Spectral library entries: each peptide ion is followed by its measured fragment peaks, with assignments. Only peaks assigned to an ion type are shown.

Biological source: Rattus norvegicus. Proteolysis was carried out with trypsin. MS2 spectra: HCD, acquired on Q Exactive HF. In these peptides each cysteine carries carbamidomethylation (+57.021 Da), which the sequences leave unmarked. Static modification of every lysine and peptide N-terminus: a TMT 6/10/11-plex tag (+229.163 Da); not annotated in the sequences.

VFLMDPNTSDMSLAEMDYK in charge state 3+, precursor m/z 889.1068
* "102.056","5" [immonium E]
* "104.053","11" [immonium M]
* "120.081","12" [immonium F]
* "136.076","13" [immonium Y]
* "201.123","5" [int(SL)]
* "212.103","13" [int(PN)]
* "230.171","29" [whole tag]
* "295.140","6" [int(PNT-H2O)]
* "313.151","5" [int(PNT)]
* "329.239","8" [b1]
* "376.276","59" [y1]
* "476.307","7" [b2]
* "515.210","11" [int(PNTSD)]
* "539.340","54" [y2]
* "589.393","15" [b3]
* "654.369","35" [y3]
* "720.437","21" [b4]
* "785.408","39" [y4]
* "835.460","100" [b5]
* "914.451","43" [y5]
* "985.487","42" [y6]
* "1046.549","14" [b7]
* "1185.604","12" [y8]
* "1349.666","11" [b10]
* "1549.726","7" [b12-H2O]
* "1550.710","5" [b12-NH3]
Match confidence: secure, 99%

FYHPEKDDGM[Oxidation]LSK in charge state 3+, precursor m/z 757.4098
* "110.072","2" [immonium H]
* "230.170","14" [whole tag]
* "349.247","2" [a1]
* "376.277","5" [y1]
* "377.237","6" [b1]
* "463.311","2" [y2]
* "540.301","6" [b2]
* "576.394","2" [y3]
* "630.859","2" [b6²⁺]
* "649.370","2" [a3]
* "652.384","2" [y8-CH4SO²⁺]
* "677.363","11" [b3]
* "684.381","2" [y8²⁺]
* "688.372","6" [b7²⁺]
* "716.452","7" [y5-CH4SO]
* "736.078","100" [parent-CH4SO³⁺]
* "745.889","17" [b8²⁺]
* "748.909","4" [y9²⁺]
* "751.407","6" [parent-H2O³⁺]
* "765.435","9" [y10-CH4SO²⁺]
* "780.448","4" [y5]
* "797.431","9" [y10²⁺]
* "833.963","2" [y11-CH4SO²⁺]
* "865.962","3" [y11²⁺]
* "895.478","3" [y6]
* "915.489","2" [y12-CH4SO²⁺]
* "915.987","2" [y12-CH4SO²⁺ isotope]
* "946.504","2" [y7-CH4SO]
* "947.487","2" [y12²⁺]
* "1357.728","2" [b7-H2O]
Match confidence: secure, 99%